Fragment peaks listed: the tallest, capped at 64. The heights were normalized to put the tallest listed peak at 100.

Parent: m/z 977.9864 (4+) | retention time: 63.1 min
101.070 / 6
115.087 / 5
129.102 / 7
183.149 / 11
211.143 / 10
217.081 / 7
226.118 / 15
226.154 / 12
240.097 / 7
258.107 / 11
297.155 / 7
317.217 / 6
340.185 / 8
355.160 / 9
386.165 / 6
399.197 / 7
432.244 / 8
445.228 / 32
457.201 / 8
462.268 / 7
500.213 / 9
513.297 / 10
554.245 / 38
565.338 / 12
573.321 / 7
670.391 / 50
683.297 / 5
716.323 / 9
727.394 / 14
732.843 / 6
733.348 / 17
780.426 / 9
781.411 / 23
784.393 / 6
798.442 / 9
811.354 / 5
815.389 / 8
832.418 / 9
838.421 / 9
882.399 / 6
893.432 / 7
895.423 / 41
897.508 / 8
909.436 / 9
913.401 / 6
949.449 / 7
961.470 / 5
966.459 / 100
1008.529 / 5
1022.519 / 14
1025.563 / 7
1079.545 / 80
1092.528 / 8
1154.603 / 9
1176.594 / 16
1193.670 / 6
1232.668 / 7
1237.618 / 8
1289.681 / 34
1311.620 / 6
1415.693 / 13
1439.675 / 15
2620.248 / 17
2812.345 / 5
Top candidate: (cam)-KGSPDQPQALPLPEQAQEQAQEQAQEQVQPKPLES (0.30); or anything else (0.70)
Ion assignments:
- 101.070: immonium Q
- 183.149: internal LP-28
- 211.143: internal LP
- 217.081: y2-18
- 226.118: b2-17
- 226.154: internal PK
- 240.097: internal EQ-18
- 258.107: internal EQ
- 297.155: internal PQA
- 340.185: internal LPE
- 355.160: internal PEQ
- 386.165: internal QEQ
- 445.228: y4
- 457.201: internal EQAQ
- 573.321: y5
- 683.297: internal PEQAQE
- 780.426: y7-18
- 781.411: y7-17
- 798.442: y7
- 895.423: b8
- 897.508: y8
- 949.449: b9-17
- 966.459: b9
- 1008.529: y9-17
- 1025.563: y9
- 1079.545: b10
- 1154.603: y10
- 1176.594: b11
- 1289.681: b12
- 1415.693: y25(2+)
- 2620.248: y23
- 2812.345: y25-18

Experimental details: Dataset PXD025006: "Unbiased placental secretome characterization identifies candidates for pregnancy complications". The biological source of the sample is Mus musculus. The study characterises the proteins secreted by mouse placental endocrine (junctional zone) trophoblasts to build a placental secretome map and find candidate biomarkers of pregnancy complications. Conditioned media and cells of primary trophoblast cultures, FACS-sorted endocrine trophoblasts, and plasma from pregnant and non-pregnant mice were analysed by LC-MS/MS. Digestion was done with trypsin. Source instrument: Q Exactive.